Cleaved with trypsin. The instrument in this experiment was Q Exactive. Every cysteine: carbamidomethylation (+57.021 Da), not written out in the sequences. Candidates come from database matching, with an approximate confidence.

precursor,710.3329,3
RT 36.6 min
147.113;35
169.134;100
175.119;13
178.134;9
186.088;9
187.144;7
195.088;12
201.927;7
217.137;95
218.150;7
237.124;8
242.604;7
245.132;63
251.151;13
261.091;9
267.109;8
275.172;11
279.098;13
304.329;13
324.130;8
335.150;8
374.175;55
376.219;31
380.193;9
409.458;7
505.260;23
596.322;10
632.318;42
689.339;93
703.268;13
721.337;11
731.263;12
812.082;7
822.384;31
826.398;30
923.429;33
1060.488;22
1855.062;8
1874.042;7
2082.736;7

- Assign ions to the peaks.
  147.113 y1 +K, 218.150 y2 +A, 275.172 y3 +G, 376.219 y4 +T, 505.260 y5 +E, 721.337 y7 +TD, 822.384 y8 +T, 923.429 y9 +T, 1060.488 y10 +H, 245.132 b2 +LM, 374.175 b3 +E, 217.137 a2, 195.088 internal HG, 251.151 internal LH, 261.091 internal ME, 324.130 internal HGE, 380.193 internal ELH

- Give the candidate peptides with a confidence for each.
  LMELHGEGTTHTTTDETGAK (prob. 0.99)

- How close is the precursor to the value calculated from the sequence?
  Theoretical m/z = 710.3320, thus error = +1.2 ppm.